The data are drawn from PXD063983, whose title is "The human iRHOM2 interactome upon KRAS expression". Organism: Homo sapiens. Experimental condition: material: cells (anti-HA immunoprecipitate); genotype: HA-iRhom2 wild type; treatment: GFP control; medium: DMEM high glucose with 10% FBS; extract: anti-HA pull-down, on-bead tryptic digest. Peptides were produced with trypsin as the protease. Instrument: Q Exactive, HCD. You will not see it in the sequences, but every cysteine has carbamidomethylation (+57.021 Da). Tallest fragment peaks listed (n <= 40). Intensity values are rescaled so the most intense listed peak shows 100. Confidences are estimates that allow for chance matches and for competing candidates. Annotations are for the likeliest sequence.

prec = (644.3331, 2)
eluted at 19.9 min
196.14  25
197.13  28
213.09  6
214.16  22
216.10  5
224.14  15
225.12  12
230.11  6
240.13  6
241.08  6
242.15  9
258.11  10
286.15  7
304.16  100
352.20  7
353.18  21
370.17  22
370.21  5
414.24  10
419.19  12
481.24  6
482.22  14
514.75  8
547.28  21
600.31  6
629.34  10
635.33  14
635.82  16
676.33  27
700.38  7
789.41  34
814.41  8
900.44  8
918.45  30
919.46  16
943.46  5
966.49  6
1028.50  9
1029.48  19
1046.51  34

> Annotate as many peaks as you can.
{"y2+": 304.16, "y6+": 789.41, "y8+": 1046.51, "y7+": 918.45, "y5+": 676.33, "a2+": 214.16, "b3-NH3+": 353.18, "y4+": 547.28, "y8-NH3+": 1029.48, "parent-NH3++": 635.82, "b2-H2O+": 224.14, "b4-NH3+": 482.22, "parent-H2O++": 635.33, "b2-NH3+": 225.12, "y3+": 419.19, "int. QE": 258.11, "b2+": 242.15, "y8-H2O+": 1028.50, "y7-H2O+": 900.44, "y8-H2O++": 514.75, "b3-H2O+": 352.20, "y2-H2O+": 286.15, "b8-H2O+": 966.49, "int. QE-CO": 230.11, "b4-H2O+": 481.24, "b3+": 370.21}

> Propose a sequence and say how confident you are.
QLQELEKDER, 99%